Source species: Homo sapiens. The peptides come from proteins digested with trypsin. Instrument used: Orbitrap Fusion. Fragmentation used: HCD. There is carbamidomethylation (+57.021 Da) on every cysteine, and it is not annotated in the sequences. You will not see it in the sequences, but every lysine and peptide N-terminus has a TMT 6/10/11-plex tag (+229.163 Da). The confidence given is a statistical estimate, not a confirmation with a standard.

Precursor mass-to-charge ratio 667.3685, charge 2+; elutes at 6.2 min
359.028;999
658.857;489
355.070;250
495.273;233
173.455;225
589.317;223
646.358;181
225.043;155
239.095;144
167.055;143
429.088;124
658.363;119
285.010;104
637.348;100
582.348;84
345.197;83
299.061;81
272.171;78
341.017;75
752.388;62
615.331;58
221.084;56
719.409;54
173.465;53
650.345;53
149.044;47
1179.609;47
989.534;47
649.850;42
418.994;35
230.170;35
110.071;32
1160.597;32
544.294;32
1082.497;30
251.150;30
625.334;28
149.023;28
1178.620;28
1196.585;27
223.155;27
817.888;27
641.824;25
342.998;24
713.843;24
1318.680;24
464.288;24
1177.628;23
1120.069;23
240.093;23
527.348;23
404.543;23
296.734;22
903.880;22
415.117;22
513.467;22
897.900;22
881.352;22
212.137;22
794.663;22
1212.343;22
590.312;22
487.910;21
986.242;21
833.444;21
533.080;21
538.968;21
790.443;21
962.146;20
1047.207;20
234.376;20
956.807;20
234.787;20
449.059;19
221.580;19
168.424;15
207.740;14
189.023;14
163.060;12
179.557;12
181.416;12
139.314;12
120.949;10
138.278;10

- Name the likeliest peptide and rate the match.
  DAQAHPGRPR - 98%

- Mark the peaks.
  y(2) = 272.171; y(5) = 582.348; y(6) = 719.409; y(7) = 790.443; y(9) = 989.534; y(9)^2 = 495.273; b(1) = 345.197; b(3) = 544.294; b(4) = 615.331; b(5) = 752.388; p-H2O^2 = 658.363; p-NH3^2 = 658.857; Imm-H = 110.071; cleaved tag = 230.170

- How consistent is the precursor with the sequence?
  The calculated m/z is 667.3680, so the error is +0.8 ppm.

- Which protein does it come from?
  Lysosomal alpha-glucosidase (GAA, P10253), residues 67 to 76.

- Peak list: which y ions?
  y2, y5, y6, y7 and y9.

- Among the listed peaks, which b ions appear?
  b1, b3, b4 and b5.